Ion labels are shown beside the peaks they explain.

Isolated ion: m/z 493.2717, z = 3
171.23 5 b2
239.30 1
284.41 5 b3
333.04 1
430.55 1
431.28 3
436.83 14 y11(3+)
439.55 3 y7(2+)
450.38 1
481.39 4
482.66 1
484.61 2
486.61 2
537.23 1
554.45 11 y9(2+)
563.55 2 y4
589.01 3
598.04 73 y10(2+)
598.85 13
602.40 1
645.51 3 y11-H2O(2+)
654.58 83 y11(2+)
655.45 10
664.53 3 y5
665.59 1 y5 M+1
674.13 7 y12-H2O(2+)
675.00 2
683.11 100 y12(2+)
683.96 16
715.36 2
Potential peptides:
1. LGLSDDNVTIFRK - 99%
Mods: none
Molecular formula: C65H108N18O21
Theoretical neutral mass: 1476.7936 Da
Intensity explained: 83%
Cleavages seen: 7 of 12
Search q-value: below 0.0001
Stretches of unproven order: N7-V8, I10-K13

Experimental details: The study covers Bathymodiolus thermophilus and Bathymodiolus azoricus. Recorded for this sample: material: gill tissue. Proteolytic enzyme: trypsin. Fragments were measured at unit resolution, so match them within 0.5 m/z.